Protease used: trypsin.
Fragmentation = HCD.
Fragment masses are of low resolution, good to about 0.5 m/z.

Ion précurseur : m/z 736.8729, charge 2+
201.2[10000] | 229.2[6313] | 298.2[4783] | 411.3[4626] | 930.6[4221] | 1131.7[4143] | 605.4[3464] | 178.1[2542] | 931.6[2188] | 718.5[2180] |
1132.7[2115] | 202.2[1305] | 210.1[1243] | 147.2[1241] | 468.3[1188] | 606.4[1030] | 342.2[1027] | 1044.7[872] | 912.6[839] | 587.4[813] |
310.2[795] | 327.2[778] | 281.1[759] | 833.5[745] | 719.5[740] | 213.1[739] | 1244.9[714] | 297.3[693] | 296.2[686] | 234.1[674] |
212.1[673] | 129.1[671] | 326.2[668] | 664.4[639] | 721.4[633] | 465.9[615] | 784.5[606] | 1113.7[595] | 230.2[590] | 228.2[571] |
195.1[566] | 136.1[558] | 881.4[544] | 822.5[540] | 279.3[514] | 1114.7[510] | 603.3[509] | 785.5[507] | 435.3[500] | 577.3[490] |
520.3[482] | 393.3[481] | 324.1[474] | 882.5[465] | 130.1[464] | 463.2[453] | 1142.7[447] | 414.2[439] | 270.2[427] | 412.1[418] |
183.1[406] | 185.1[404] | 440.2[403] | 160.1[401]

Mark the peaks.
y1-18 (129.1) | imm(Y) (136.1) | y1 (147.2) | a2 (201.2) | b2 (229.2) | y2 (310.2) | b3 (342.2) | y3-18 (393.3) | y3 (411.3) | y8(2+) (465.9) | y4 (468.3) | y5-18 (587.4) | y5 (605.4) | y5 isotope (606.4) | y6 (718.5) | y6 isotope (719.5) | y7 (833.5) | y8-18 (912.6) | y8 (930.6) | y8 isotope (931.6) | y9 or b10-18 (1044.7) | y10-18 (1113.7) | y10 (1131.7) | y10 isotope (1132.7)

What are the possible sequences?
DLISNPDIHGTYK - very high, 99%

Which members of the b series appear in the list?
b2 and b3.